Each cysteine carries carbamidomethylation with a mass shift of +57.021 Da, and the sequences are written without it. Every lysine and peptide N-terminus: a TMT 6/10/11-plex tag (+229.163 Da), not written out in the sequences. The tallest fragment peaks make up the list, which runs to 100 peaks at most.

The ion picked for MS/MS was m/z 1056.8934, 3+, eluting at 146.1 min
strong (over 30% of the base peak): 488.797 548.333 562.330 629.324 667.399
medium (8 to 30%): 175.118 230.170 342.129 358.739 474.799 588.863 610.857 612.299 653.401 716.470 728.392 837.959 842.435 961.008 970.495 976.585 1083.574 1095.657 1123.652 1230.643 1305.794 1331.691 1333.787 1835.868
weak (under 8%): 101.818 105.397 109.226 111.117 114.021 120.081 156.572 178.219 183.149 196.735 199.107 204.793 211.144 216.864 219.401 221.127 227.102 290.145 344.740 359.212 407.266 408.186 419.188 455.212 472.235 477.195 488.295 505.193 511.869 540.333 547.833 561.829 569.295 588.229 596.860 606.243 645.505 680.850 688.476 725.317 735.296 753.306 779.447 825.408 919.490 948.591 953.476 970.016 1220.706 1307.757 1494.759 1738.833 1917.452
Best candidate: EKPYFPIPEDYTFIQNVPLEDR (99%)
Modifications: only the fixed ones
Elemental formula: C143[13C]8H224N30[15N]2O42
Monoisotopic mass: 3167.6585 Da
Precursor error: -0.0 ppm
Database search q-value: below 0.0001
From protein: Uncharacterized protein (HNRNPU, A0ABI7WM29)
Measured neutral mass: 3167.658 Da
Peak annotations:
m/z 120.081: immonium F
m/z 175.118: y1
m/z 183.149: int. PI-CO
m/z 199.107: int. PE-CO
m/z 211.144: int. PI
m/z 227.102: int. PE
m/z 230.170: whole tag
m/z 290.145: y2
m/z 342.129: int. PED
m/z 358.739: b2^2
m/z 359.212: b1
m/z 407.266: b3^2
m/z 419.188: y3
m/z 455.212: int. IPED
m/z 488.797: b4^2
m/z 505.193: int. PEDY
m/z 562.330: b5^2
m/z 606.243: int. PEDYT
m/z 610.857: b6^2
m/z 612.299: y5-NH3
m/z 629.324: y5
m/z 667.399: b7^2
m/z 688.476: a2
m/z 716.470: b2
m/z 728.392: y6
m/z 753.306: int. PEDYTF
m/z 825.408: y7-NH3
m/z 837.959: b10^2
m/z 842.435: y7
m/z 919.490: b11^2
m/z 948.591: a4
m/z 953.476: y8-NH3
m/z 961.008: b12-H2O^2
m/z 970.016: b12^2
m/z 970.495: y8
m/z 976.585: b4
m/z 1083.574: y9
m/z 1095.657: a5
m/z 1123.652: b5
m/z 1220.706: b6
m/z 1230.643: y10
m/z 1305.794: a7
m/z 1331.691: y11
m/z 1333.787: b7
m/z 1494.759: y12
m/z 1738.833: y14
m/z 1835.868: y15

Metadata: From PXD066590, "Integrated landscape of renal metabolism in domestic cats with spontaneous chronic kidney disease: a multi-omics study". Species of origin: Felis catus. Sample conditions: material: kidney medulla. Cleavage enzyme: trypsin. MS/MS acquired on Orbitrap Fusion Lumos.